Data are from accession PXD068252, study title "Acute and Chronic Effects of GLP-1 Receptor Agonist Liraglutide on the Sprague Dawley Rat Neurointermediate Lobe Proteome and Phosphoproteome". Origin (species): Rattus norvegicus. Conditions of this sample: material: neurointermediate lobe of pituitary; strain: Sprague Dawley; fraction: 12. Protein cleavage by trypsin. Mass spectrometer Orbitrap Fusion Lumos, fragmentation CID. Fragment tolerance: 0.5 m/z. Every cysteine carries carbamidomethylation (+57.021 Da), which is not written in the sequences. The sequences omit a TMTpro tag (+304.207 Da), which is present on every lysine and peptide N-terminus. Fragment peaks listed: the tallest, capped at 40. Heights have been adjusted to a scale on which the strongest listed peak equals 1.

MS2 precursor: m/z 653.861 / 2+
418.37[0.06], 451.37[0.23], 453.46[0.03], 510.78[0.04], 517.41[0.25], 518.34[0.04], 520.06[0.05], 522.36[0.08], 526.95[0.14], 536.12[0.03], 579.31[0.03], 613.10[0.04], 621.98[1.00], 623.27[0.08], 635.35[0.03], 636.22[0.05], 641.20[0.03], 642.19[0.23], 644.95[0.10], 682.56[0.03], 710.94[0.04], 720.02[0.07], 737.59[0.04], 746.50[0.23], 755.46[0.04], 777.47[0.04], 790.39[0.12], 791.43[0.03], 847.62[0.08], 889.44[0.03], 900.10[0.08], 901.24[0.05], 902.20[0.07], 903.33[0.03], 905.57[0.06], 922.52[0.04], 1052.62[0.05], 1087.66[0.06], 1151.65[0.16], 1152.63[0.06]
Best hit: LVPYQM(+15.99)VH [99%]
Modified residues: oxidation on M6 | Formula: C54[13C]7H96N12[15N]2O15S | Intensity explained: 25% | Cleavages seen: 6 of 7 | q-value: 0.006 | From protein: Cytochrome c oxidase subunit 5B, mitochondrial (Cox5b, P12075) | Position in protein: 122-129 | Organism: Rattus norvegicus | Neutral mass: 1305.707 Da
Fragment annotation: 418.37: b1 | 517.41: b2 | 518.34: b2 M+1 | 644.95: parent-H2O++ | 777.47: b4 | 790.39: y6 | 791.43: y6 M+1 | 889.44: y7 | 905.57: b5 | 1052.62: b6 | 1151.65: b7 | 1152.63: b7 M+1